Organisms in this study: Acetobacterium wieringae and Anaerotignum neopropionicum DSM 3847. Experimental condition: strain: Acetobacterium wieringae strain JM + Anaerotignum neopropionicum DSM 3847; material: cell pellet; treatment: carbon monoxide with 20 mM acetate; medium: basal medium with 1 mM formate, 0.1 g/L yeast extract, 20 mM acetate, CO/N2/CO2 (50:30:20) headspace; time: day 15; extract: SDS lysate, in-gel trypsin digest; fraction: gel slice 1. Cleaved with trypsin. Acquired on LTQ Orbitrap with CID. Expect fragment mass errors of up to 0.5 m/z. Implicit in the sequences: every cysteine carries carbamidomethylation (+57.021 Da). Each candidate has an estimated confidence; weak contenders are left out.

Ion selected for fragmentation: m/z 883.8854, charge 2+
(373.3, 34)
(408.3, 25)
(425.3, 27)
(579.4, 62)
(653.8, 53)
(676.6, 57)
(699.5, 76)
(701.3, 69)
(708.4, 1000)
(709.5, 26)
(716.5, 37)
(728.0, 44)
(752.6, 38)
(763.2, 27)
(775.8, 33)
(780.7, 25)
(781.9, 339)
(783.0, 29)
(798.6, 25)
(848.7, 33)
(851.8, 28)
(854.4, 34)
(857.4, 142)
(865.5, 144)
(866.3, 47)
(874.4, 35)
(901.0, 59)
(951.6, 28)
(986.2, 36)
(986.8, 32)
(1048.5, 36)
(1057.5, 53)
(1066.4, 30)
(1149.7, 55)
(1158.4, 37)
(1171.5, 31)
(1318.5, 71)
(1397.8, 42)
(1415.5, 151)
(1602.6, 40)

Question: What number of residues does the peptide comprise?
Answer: Number of residues: 15.

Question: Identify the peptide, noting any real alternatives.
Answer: GFFPCTAEGVM[Oxidation]EMFK (85%); else GFFPCTAEGVMEM[Oxidation]FK (10%)
The fragments leave the site open.

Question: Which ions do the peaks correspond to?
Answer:
y(3) 425.3
y(5) 701.3
y(7) 857.4
y(9) 1057.5
y(10) 1158.4
y(11) 1318.5
y(12) 1415.5
y(12) 2+ 708.4
y(13) 2+ 781.9
b(10) 1066.4
b(7)-H2O 763.2
b(10)-H2O 1048.5
b(14)-H2O 1602.6

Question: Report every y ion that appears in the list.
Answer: y3, y5, y7, y9, y10, y11, y12 and y13.

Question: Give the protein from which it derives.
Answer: Bifunctional protein FolD (folD, A0A1F2PEK7, Acetobacterium wieringae), residues 137 to 151.